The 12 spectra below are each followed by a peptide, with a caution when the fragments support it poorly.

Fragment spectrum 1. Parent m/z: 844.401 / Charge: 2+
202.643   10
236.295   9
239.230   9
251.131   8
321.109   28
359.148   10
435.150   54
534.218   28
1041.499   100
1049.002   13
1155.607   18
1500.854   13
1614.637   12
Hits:
1) (fo)-YENVIPTINDYYR | tentative, 40%
Fragment ions:
y8	1041.50
b2	321.11
b3	435.15
b4	534.22

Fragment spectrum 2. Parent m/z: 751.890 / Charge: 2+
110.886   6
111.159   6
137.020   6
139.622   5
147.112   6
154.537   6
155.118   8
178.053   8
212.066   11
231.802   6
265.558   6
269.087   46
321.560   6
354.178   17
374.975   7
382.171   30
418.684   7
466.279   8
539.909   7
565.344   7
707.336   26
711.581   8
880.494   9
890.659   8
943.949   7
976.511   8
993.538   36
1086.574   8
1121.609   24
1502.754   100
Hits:
1) N(-nh3)NGLQNQSVVYRK | doubtful, 35%
2) NN(-nh3)GLQNQSVVYRK | doubtful, 35%
The fragments leave the site open.
Fragment ions, assuming the first:
y1	147.11
y3	466.28
y4	565.34
y8	993.54
y9	1121.61
b2	212.07
b3	269.09
b4	382.17
y8-NH3	976.51
a4	354.18

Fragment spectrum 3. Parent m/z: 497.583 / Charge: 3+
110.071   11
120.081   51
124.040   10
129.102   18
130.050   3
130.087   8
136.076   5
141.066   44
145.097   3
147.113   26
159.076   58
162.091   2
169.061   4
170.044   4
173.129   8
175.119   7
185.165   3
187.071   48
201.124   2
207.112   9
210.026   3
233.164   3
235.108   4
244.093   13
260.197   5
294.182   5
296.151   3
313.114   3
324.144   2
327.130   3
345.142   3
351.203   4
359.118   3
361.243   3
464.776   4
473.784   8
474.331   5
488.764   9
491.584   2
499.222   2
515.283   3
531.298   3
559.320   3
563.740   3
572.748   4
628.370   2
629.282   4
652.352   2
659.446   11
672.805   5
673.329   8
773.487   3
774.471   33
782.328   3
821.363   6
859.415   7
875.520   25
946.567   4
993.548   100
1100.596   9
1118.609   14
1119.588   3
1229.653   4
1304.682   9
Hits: no confident match

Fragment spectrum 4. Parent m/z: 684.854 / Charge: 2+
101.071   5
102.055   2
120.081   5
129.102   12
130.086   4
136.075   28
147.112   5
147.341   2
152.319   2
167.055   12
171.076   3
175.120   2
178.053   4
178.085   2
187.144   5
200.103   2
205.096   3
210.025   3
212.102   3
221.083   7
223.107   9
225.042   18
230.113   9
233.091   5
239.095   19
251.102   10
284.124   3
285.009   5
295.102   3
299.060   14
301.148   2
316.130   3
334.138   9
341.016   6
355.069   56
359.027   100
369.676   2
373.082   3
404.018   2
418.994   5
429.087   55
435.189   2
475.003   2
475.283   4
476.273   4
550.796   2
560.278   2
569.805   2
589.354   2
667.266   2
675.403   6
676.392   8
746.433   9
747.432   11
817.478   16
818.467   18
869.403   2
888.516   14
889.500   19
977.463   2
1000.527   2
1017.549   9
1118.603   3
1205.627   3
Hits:
1) YSTQAAASITN(deam)IK | tentative, 60%
2) YSTQ(deam)AAASITNIK | doubtful, 20%
The fragments leave the site open.
Fragment ions, assuming the first:
y1	147.11
y4	476.27
y5	589.35
y6	676.39
y7	747.43
y8	818.47
y9	889.50
y10	1017.55
y11	1118.60
y12	1205.63
b2	251.10
y1-H2O	129.10
y1-NH3	130.09
y10-NH3	1000.53
y11-H2O++	550.80
b2-H2O	233.09
b3-H2O	334.14
b10-NH3	977.46
a2	223.11
int. AAS-H2O	212.10
int. AAS	230.11
int. TQA	301.15
imm(Q)	101.07
imm(Y)	136.08

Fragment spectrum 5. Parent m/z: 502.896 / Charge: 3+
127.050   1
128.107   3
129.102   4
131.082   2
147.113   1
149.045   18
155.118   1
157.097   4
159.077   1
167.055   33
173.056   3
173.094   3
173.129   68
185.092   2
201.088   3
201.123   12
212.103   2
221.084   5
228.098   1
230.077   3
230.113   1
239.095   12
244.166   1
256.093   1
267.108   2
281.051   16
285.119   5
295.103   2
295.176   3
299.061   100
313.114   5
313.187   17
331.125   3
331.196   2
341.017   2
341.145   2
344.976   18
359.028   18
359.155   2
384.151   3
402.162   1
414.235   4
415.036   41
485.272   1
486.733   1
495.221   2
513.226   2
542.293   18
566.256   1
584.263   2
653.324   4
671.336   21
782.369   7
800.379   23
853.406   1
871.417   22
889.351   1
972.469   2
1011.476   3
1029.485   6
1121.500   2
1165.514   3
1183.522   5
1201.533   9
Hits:
1) TVGDGTAEE(cam)GAMSPK | doubtful, 15%
2) TVGDGTAEEGAM(cam)SPK | doubtful, 10%
3) TVGDGTAE(cam)EGAMSPK | doubtful, 10%
The fragments leave the site open.
Fragment ions, assuming the first:
y1	147.11
y2	244.17
y3	331.20
b2	201.12
y1-H2O	129.10
y3-H2O	313.19
y3-H2O++	157.10
b6-H2O	513.23
b7-H2O	584.26
a2	173.13

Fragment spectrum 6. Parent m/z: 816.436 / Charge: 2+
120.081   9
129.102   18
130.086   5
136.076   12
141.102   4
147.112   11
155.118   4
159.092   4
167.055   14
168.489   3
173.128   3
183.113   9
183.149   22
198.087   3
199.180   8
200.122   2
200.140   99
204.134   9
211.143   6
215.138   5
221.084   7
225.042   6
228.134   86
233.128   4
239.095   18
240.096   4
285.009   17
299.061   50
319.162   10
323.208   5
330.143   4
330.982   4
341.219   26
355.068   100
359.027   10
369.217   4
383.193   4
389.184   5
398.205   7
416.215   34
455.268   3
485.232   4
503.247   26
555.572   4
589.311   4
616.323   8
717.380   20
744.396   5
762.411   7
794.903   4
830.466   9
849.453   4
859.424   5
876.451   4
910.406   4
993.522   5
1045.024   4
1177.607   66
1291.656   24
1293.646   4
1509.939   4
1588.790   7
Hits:
1) NIINPSYLTISPN(deam)GK | confident, 99%
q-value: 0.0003; Protein match: 6-phosphogluconolactonase, cycloisomerase 2 family (SAMN05444388_102229, A0A1M5IS92)
Fragment ions:
y1	147.11
y2	204.13
y3	319.16
y4	416.22
y5	503.25
y7	717.38
y8	830.47
y9	993.52
y11	1177.61
y11++	589.31
y12	1291.66
b2	228.13
b3	341.22
b4	455.27
y1-H2O	129.10
y1-NH3	130.09
y4-H2O	398.21
y5-H2O	485.23
b3-H2O	323.21
a2	200.14
int. LT	215.14
imm(Y)	136.08

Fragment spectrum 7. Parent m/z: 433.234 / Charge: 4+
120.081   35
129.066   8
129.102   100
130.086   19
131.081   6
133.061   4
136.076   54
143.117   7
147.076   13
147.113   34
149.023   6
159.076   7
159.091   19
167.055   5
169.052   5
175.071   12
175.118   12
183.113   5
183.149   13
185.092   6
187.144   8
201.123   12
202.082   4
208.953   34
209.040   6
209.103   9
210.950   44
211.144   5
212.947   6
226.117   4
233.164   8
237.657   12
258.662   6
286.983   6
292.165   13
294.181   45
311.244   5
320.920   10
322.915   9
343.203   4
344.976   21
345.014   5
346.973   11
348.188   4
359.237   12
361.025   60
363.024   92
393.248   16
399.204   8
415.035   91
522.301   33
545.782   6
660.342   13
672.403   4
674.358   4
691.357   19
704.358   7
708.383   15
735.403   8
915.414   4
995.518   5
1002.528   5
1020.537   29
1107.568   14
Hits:
1) YKPISDYKN(deam)NLVFK | tentative, 50%
2) YKPISDYKNN(deam)LVFK | doubtful, 35%
The fragments leave the site open.
Protein match: Carboxyl-terminal processing protease (SAMN05444388_101511, A0A1M5GQG6)
Fragment ions, assuming the first:
y1	147.11
y2	294.18
y3	393.25
y6	735.40
b2	292.17
b6	704.36
b8	995.52
y1-H2O	129.10
y1-NH3	130.09
imm(F)	120.08
imm(Y)	136.08

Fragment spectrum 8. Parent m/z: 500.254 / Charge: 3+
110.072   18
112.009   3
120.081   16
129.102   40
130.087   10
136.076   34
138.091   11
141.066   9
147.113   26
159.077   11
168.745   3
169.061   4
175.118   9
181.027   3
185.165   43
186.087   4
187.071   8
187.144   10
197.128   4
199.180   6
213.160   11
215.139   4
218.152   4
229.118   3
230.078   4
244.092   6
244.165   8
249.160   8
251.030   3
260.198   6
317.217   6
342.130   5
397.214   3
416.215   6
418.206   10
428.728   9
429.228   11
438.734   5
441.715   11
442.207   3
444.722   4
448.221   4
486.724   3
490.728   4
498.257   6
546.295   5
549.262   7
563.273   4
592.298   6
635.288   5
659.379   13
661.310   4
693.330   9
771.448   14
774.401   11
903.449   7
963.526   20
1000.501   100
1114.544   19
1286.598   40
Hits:
1) IVGDNPEDIKNT(fo)R | fairly confident, 85%
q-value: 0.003; Protein match: Subtilase family protein (SAMN05444388_101751, A0A1M5H8U8)
Fragment ions:
y1	175.12
y3	418.21
y4	546.30
y5	659.38
y6	774.40
y7	903.45
y8	1000.50
y9	1114.54
y11	1286.60
y12++	693.33
b2	213.16
y9-NH3++	549.26
y11-NH3++	635.29
a2	185.17
int. DI	229.12
int. DN	230.08
int. NT(fo)	244.09
int. PED	342.13

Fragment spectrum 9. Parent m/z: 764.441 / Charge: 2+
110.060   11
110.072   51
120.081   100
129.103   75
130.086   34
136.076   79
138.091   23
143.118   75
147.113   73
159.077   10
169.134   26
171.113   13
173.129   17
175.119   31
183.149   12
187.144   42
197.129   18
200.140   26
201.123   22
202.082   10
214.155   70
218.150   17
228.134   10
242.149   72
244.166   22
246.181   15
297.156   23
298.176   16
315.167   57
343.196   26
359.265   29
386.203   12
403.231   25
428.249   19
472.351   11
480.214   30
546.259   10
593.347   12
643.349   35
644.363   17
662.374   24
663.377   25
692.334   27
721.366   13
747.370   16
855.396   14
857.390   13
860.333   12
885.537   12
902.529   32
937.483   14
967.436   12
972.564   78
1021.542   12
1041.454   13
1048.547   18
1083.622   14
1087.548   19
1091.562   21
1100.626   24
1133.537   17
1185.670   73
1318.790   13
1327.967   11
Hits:
1) ISNLQSADQVLLVK | confident, 99%
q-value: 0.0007
Fragment ions:
y1	147.11
y2	246.18
y3	359.27
y4	472.35
y8	885.54
y9	972.56
y10	1100.63
b2	201.12
b3	315.17
b4	428.25
b6	643.35
y1-H2O	129.10
y1-NH3	130.09
b3-H2O	297.16
a2	173.13

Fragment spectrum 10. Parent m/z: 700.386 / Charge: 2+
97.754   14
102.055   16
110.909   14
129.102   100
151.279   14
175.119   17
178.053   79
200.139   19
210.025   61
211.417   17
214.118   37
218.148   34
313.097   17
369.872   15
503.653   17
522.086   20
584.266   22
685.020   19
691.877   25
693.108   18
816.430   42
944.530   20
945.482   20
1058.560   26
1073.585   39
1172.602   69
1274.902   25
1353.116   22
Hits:
1) KVNLENNAQITR | fairly confident, 90%
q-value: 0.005; Protein match: RemA (remA, A5FLS4)
Fragment ions:
y1	175.12
y7	816.43
y8	945.48
y9	1058.56
y10	1172.60
parent-NH3++	691.88
imm(E)	102.06

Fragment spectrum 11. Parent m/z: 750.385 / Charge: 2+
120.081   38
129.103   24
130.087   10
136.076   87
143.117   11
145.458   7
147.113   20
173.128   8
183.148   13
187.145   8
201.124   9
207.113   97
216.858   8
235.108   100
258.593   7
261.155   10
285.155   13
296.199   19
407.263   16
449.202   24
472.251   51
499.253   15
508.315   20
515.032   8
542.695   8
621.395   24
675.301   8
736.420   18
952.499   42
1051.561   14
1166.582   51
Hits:
1) AYVDVTDN(deam)LTFLK | confident, 99%
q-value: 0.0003
Fragment ions:
y1	147.11
y3	407.26
y4	508.32
y5	621.40
y6	736.42
y8	952.50
y9	1051.56
y10	1166.58
b2	235.11
b4	449.20
y1-H2O	129.10
y1-NH3	130.09
a2	207.11
int. VT-CO	173.13
int. VT	201.12
imm(F)	120.08
imm(Y)	136.08

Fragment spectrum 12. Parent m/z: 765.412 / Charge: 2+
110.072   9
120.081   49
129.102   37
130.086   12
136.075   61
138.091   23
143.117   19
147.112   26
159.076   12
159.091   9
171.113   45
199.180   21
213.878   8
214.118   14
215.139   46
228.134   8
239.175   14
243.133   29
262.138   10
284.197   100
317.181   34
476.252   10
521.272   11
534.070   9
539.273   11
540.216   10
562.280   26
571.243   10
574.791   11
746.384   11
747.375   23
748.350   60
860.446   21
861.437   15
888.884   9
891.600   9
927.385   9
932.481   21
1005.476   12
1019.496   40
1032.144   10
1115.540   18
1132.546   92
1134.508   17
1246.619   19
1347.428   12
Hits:
1) GLLINSAIADTQAN(deam)K | confident, 98%
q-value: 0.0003; Protein match: Tetratricopeptide repeat-containing protein (SAMN05444388_105333, A0A1M5PDG3)
Fragment ions:
y1	147.11
y2	262.14
y5	562.28
y7	748.35
y8	861.44
y9	932.48
y10	1019.50
y12	1246.62
b2	171.11
b3	284.20
y1-H2O	129.10
y1-NH3	130.09
y11-H2O	1115.54
a2	143.12

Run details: The specimen is from Flavobacterium johnsoniae. Protease used: trypsin. The spectra were recorded on Q Exactive Plus. Note that fragments of known charge are reported as if singly charged.